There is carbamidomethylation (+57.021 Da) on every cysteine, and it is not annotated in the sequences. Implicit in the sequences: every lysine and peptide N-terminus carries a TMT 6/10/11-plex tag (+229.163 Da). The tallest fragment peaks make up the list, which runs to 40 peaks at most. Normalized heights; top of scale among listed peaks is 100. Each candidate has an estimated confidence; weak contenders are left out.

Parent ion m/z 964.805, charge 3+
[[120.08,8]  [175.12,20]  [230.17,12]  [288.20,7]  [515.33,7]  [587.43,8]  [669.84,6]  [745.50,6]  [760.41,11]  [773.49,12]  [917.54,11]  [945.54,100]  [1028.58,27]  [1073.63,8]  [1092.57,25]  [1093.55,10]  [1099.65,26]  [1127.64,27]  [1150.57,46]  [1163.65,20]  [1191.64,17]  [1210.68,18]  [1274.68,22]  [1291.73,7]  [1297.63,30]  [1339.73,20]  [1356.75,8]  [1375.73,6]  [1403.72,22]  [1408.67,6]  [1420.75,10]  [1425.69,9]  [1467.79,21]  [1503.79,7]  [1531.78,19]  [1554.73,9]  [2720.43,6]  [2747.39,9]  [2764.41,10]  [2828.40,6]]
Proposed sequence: KGEGDM(ox)VM(ox)EQFGEGFNMNIIR
Match confidence: very strong, 99%
Mods: oxidation on M6 and oxidation on M8
Molecular formula: C118[13C]8H200N30[15N]2O39S3
Monoisotopic mass: 2891.4022 Da
Cleavages seen: 14 of 20
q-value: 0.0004
Species: Staphylococcus aureus
Order taken from the database: G2-E3, G4-D5, E13-F15, N16-M17, N18-I19
Peak identities:
945.54 b5
1150.57 y10
1297.63 y11
1127.64 b7-CH4SO
1028.58 b6-CH4SO
1092.57 b6
1403.72 b9-CH4SO
1274.68 b8-CH4SO
175.12 y1
1163.65 a7
1531.78 b10-CH4SO
1191.64 b7
230.17 tag ion
773.49 b3
917.54 a5
760.41 y6
1093.55 y9
1425.69 y12
1554.73 y13
587.43 b1
120.08 F immonium
288.20 y2
515.33 y4
745.50 a3
1408.67 y12-NH3
669.84 b8²⁺

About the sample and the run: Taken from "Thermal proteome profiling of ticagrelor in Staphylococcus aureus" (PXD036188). Taxon: Staphylococcus aureus. Conditions of this sample: tmt mix: ticagrelor doses and temperatures (2D thermal proteome profiling). Digestion protease: trypsin. Analysis was carried out on Q Exactive.